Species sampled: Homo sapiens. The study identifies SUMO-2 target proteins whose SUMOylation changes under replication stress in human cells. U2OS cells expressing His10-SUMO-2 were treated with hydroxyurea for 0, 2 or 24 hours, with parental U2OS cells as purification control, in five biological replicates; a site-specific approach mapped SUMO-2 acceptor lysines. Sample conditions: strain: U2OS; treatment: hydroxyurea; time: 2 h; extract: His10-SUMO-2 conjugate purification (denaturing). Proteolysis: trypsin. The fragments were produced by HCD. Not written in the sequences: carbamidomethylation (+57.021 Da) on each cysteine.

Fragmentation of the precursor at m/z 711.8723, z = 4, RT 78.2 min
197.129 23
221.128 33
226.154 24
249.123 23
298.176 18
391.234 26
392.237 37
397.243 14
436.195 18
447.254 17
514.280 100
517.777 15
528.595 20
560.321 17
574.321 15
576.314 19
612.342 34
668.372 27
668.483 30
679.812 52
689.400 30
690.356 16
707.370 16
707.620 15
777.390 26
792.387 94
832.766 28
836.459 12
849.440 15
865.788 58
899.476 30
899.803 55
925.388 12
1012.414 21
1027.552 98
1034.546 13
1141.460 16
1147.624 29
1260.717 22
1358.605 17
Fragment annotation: y12 at 1358.605 | y12++ at 679.812 | y14++ at 792.387 | y14+++ at 528.595 | y22+++ at 832.766 | y23+++ at 865.788 | y24+++ at 899.476 | b2 at 249.123 | b9 at 1034.546 | b9++ at 517.777 | b10 at 1147.624 | b10++ at 574.321 | b11 at 1260.717 | b24+++ at 899.803 | a2 at 221.128 | parent-NH3++++ at 707.370 | int PK at 226.154 | parent-NH3++++ M+1 at 707.620
Best hit: FTVTRPFQGLIPKPDEDDANRLGEK selected as M+1 (prob. 0.90)
Modifications: none | Calculated monoisotopic mass: 2842.4614 Da | Bonds covered: 8 of 24 | From protein: General transcription factor II-I repeat domain-containing protein 1 (GTF2IRD1, Q9UHL9) | Location: 775-799 | Taxon: Homo sapiens | Measured neutral mass: 2843.460 Da (M+1 peak)